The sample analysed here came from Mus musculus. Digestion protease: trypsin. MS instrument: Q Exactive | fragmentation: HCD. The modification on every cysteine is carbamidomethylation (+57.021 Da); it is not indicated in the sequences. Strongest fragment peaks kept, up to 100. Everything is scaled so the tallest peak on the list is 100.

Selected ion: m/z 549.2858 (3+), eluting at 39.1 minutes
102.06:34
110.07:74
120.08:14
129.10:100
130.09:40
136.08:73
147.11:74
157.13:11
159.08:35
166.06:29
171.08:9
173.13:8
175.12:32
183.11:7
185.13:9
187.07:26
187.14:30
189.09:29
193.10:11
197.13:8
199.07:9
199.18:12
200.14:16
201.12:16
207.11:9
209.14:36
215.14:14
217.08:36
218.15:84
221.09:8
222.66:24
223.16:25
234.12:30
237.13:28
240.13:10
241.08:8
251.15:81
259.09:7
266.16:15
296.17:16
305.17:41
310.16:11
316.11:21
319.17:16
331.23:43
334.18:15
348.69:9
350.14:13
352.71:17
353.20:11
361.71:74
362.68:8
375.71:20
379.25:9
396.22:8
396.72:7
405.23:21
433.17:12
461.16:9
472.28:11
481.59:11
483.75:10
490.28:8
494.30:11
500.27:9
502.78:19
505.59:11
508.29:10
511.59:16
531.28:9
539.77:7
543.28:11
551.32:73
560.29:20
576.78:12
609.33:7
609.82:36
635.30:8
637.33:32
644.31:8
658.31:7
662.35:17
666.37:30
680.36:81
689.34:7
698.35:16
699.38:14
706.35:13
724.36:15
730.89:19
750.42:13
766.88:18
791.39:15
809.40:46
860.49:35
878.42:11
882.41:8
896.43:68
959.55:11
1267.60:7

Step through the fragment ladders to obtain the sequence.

A neutral mass of 1644.836 Da follows from the precursor at m/z 549.2858 with charge 3+.

y fragments, read from the C-terminus, starting with one water and one proton (19.018):
y1 147.11: +128.09 = K
y2 218.15: +71.04 = A
y3 331.23: +113.08 = L/I
y4 494.30: +163.07 = Y
y5 551.32: +57.02 = G
y6 680.36: +129.04 = E
y7 809.40: +129.04 = E
y8 896.43: +87.03 = S
y ion 1267.60: +371.17 = a gap of unknown composition
Gap between the last y ion and the whole peptide (MH+): 378.24 = a gap of unknown composition

b ladder as read from the N-terminus, with a proton (1.007) as the base:
b2 251.15: +250.14 = a gap that could be H + L/I
b3 379.25: +128.10 = K
b4 508.29: +129.04 = E
b5 637.33: +129.04 = E
b6 750.42: +113.09 = L/I

So far the sequence reads (250.14 Da)KEELSEEGYLAK, with masses in place of the unread parts. L = Leu or Ile.

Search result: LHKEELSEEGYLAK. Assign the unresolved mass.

250.14 = LH (calculated 250.143)
The peptide's calculated mass is 1644.836 Da.

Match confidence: 0.99
Matched peaks: immonium E at 102.06, immonium H at 110.07, y1-H2O at 129.10, y1-NH3 at 130.09, immonium Y at 136.08, y1 at 147.11, internal LA-CO at 157.13, internal EG-CO at 159.08, internal LA at 185.13, internal EG at 187.07, internal SE-CO at 189.09, internal GY-CO at 193.10, internal SE-H2O at 199.07, y2-H2O at 200.14, y2-NH3 at 201.12, internal SE at 217.08, y2 at 218.15, internal GY at 221.09, a2 at 223.16, internal EE-H2O at 241.08, b2 at 251.15, internal EE at 259.09, internal HK at 266.16, b5-H2O++ at 310.16, internal EEG at 316.11, b5++ at 319.17, y3 at 331.23, internal GYL at 334.18, internal EGY at 350.14, b6++ at 375.71, b3 at 379.25, b8++ at 483.75, b4-H2O at 490.28, y4 at 494.30, internal KEEL at 500.27, b4 at 508.29, y13+++ at 511.59, prec-H2O+++ at 543.28, y5 at 551.32, b10++ at 576.78, a5 at 609.33, b5 at 637.33, b11++ at 658.31, y6-H2O at 662.35, y6 at 680.36, y12++ at 698.35, b6 at 750.42, y13++ at 766.88, y7-H2O at 791.39, y7 at 809.40, y8-H2O at 878.42, y8 at 896.43, y11 at 1267.60